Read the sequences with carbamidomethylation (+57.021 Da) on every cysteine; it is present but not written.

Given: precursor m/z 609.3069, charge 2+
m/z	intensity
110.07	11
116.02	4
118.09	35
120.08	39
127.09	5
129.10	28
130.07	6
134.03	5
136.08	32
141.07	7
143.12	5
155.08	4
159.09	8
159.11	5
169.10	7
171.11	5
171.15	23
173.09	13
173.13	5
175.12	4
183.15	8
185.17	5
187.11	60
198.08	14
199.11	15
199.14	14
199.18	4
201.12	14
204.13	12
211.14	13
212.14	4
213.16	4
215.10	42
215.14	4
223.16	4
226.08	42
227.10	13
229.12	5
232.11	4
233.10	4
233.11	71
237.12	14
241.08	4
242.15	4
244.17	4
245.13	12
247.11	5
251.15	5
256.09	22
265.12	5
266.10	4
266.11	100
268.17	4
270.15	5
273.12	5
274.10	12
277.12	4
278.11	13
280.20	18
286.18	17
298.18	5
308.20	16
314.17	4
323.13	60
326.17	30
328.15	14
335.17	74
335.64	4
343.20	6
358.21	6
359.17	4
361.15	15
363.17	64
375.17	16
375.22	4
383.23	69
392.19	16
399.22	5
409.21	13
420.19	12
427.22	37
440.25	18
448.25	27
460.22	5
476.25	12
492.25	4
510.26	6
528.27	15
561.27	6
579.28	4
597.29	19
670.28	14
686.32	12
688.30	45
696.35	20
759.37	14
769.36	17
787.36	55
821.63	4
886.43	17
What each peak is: y1 +V (118.09) | y2 +D (233.11) | b2 +TP (199.11) | b3 +E (328.15) | b4 +V (427.22) | b5 +T (528.27) | b6 +C (688.30) | b7 +V (787.36) | b8 +V (886.43) | y2-H2O (215.10) | y3-H2O (314.17) | b4-H2O (409.21) | b5-H2O (510.26) | b6-H2O (670.28) | b7-H2O (769.36) | a2 (171.11) | a4 (399.22) | a7 (759.37) | internal PEV (326.17) | internal CVV (359.17) | internal VTC (361.15) | internal VTCV (460.22) | internal PEVTCV (686.32)
Likeliest peptide: TPEVTCVVVDV (high)
Formula: C52H88N12O19S
Monoisotopic mass: 1216.6009 Da
Explained intensity: 30%
Termini: one end was not made by the enzyme

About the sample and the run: Species of origin: Homo sapiens. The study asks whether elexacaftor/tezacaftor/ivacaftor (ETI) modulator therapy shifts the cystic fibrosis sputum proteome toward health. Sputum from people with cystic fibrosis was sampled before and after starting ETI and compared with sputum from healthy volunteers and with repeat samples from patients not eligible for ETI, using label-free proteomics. Recorded for this sample: material: sputum. Protease used: trypsin. Instrument = Q Exactive HF.